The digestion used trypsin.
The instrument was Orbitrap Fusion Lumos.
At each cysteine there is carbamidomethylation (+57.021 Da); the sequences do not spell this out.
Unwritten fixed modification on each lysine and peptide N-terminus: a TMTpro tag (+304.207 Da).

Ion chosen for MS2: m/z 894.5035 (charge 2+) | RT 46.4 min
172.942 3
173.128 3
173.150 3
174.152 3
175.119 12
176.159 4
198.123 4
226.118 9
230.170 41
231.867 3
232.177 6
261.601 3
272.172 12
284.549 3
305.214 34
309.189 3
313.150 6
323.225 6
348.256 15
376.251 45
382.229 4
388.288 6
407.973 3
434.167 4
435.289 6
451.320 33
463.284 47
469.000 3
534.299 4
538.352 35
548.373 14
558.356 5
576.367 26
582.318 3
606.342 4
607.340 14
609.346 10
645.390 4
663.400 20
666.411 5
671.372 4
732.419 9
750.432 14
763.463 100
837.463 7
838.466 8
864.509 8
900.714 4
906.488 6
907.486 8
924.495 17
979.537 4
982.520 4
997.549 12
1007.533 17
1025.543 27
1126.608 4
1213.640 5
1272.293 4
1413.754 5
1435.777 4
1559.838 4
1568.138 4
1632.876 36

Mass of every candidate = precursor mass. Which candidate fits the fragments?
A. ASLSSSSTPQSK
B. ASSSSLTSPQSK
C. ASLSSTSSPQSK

Option A. Number of matched b and y ions: 13 for A, 8 for B and 10 for C.

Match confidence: almost certain
Peaks accounted for:
* 198.123 = PQ-CO internal
* 226.118 = PQ internal
* 305.214 = intact tag
* 313.150 = PQS internal
* 348.256 = a1
* 376.251 = b1
* 435.289 = a2
* 451.320 = y1
* 463.284 = b2
* 538.352 = y2
* 548.373 = a3
* 558.356 = b3-H2O
* 576.367 = b3
* 645.390 = b4-H2O
* 663.400 = b4
* 666.411 = y3
* 732.419 = b5-H2O
* 750.432 = b5
* 763.463 = y4
* 837.463 = b6
* 838.466 = b6 isotope
* 864.509 = y5
* 906.488 = b7-H2O
* 924.495 = b7
* 997.549 = a8
* 1007.533 = b8-H2O
* 1025.543 = b8